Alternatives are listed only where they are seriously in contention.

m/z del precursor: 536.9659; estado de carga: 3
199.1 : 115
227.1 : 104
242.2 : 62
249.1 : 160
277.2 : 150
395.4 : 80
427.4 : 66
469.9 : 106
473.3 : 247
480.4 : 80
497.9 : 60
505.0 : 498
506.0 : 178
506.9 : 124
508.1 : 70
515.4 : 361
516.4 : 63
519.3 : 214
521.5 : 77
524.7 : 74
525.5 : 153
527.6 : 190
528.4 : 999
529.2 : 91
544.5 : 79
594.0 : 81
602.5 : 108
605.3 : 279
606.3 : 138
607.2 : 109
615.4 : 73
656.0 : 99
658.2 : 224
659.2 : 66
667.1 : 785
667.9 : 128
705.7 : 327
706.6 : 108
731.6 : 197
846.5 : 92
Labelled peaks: 544.5 is y5, 615.4 is y6 +A, 469.9 is y9 2+ +PLL, 602.5 is y11 2+ +QH, 667.1 is y12 2+ +E, 731.6 is y13 2+ +E, 277.2 is b2 +FE, 497.9 is b8 2+, 249.1 is a2
Sequence: FEEQHPLLAGALRK, 90%
Chemical formula: C73H117N21O20; Error: -1.6 ppm; Share of listed intensity explained: 24%; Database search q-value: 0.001; Protein match: Uncharacterized protein (TB927.1.1200, Q4GZ99); Residues: 132-145; Protein's organism: Trypanosoma brucei; Neutral mass: 1607.876 Da

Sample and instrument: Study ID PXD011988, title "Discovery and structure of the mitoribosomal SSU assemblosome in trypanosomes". Taxon: Trypanosoma brucei brucei TREU927. Conditions of this sample: strain: TREU927; material: affinity-purified mitoribosomal small subunit assembly intermediate. The digest was prepared with trypsin. The experiment used LTQ Orbitrap Elite as its mass spectrometer. Fragment tolerance: 0.5 m/z.